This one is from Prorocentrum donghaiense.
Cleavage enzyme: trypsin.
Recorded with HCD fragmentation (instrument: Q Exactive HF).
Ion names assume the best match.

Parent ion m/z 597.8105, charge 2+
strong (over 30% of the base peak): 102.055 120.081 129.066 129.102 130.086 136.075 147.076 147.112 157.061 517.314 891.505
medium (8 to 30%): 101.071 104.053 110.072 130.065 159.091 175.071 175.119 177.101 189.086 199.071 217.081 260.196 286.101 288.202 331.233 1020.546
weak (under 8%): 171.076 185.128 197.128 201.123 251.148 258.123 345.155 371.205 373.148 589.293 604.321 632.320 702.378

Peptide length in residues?
11 residues in total.

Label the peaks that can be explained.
{"147.112": "y1 +K", "260.196": "y2 +L", "331.233": "y3 +A", "517.314": "y4 +W", "891.505": "y8", "1020.546": "y9 +E", "175.071": "b2 +SS", "129.102": "y1-H2O", "130.086": "y1-NH3", "157.061": "b2-H2O", "286.101": "b3-H2O", "147.076": "a2", "589.293": "precursor-NH3(2+)", "185.128": "int(AL)", "189.086": "int(SE-CO)", "199.071": "int(SE-H2O)", "217.081": "int(SE)", "258.123": "int(WA)", "371.205": "int(IWA)", "102.055": "Imm-E", "120.081": "Imm-F", "159.091": "Imm-W"}

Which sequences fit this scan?
#1 SSEGGFIWALK - very high, 99%

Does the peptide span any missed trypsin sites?
No.

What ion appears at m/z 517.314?
m/z 517.314 corresponds to y4, i.e. the last 4 residues (WALK), charge 1+.